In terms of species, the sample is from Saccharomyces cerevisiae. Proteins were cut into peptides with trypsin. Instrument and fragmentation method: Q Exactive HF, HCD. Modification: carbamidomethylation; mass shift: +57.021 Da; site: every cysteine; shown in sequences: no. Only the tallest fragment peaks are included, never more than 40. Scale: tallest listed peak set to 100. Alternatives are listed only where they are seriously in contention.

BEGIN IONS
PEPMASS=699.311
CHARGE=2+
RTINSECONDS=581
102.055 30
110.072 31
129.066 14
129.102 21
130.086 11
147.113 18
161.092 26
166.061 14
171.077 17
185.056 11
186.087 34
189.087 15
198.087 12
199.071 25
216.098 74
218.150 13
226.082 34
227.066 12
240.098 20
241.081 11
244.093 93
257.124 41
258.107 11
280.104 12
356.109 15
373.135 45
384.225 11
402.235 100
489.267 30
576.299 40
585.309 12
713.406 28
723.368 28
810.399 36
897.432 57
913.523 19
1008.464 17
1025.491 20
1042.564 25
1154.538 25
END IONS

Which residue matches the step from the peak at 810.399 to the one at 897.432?
Measured gap 87.033 versus residue mass 87.032: a match to serine (S).

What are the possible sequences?
  NEEQSSFSSPSAK: 0.99

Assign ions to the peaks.
y1 +K 147.11, y2 +A 218.15, y4 +PS 402.24, y5 +S 489.27, y6 +S 576.30, y7 +F 723.37, y8 +S 810.40, y9 +S 897.43, y10 +Q 1025.49, y11 +E 1154.54, b2 +NE 244.09, b3 +E 373.14, y1-H2O 129.10, y1-NH3 130.09, y4-H2O 384.23, y10-NH3 1008.46, b2-H2O 226.08, b2-NH3 227.07, b3-NH3 356.11, a2 216.10, int EQ-H2O 240.10, int EQ 258.11, imm(E) 102.06

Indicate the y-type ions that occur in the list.
y1, y2, y4, y5, y6, y7, y8, y9, y10 and y11.

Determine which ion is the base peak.
Ion y4 is the peak at m/z 402.235: the last 4 residues (PSAK), charge 1+.

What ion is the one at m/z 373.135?
m/z 373.135 is due to b3, that is, the first 3 residues (NEE), charge 1+.